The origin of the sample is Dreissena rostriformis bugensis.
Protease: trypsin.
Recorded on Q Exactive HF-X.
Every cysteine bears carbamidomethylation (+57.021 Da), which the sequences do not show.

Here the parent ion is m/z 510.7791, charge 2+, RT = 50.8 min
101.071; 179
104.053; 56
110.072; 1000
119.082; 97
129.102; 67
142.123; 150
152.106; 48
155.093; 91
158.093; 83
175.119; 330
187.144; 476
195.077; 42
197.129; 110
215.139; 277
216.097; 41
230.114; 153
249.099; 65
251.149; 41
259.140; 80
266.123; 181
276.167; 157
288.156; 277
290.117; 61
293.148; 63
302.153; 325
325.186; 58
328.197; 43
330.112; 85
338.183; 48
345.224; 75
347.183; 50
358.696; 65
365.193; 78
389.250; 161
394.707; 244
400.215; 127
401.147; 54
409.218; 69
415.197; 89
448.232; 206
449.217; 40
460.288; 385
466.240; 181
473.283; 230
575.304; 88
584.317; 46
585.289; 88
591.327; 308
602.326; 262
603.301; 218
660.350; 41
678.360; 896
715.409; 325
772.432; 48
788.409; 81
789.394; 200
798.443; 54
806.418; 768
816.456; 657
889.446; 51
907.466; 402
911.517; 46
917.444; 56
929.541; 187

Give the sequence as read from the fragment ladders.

The precursor ion (m/z 510.7791, charge 2+) has a neutral mass of 1019.544 Da.

The y ions, taken from the C-terminus, build up from water plus a proton (19.018):
y1 175.119: +156.101 = R
y2 276.167: +101.048 = T
y3 389.250: +113.083 = L/I
y4 460.288: +71.038 = A
y5 591.327: +131.039 = M
y6 678.360: +87.033 = S
y7 806.418: +128.058 = Q
y8 907.466: +101.048 = T
Delta (MH+ - last y): 113.08 = L/I

Record: peptide ITQSMAITR, matched; mass 1019.543 Da, calculated. The mass differences alone cannot distinguish L from I.

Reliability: almost certain, 99%
Annotated peaks: 101.071 immonium Q, 104.053 immonium M, 158.093 y1-NH3, 175.119 y1, 187.144 a2, 197.129 b2-H2O, 215.139 b2, 216.097 int. QS, 230.114 int. TQ, 259.140 y2-NH3, 276.167 y2, 290.117 int. SMA, 325.186 b3-H2O, 389.250 y3, 394.707 y7-H2O++, 460.288 y4, 591.327 y5, 660.350 y6-H2O, 678.360 y6, 788.409 y7-H2O, 789.394 y7-NH3, 806.418 y7, 907.466 y8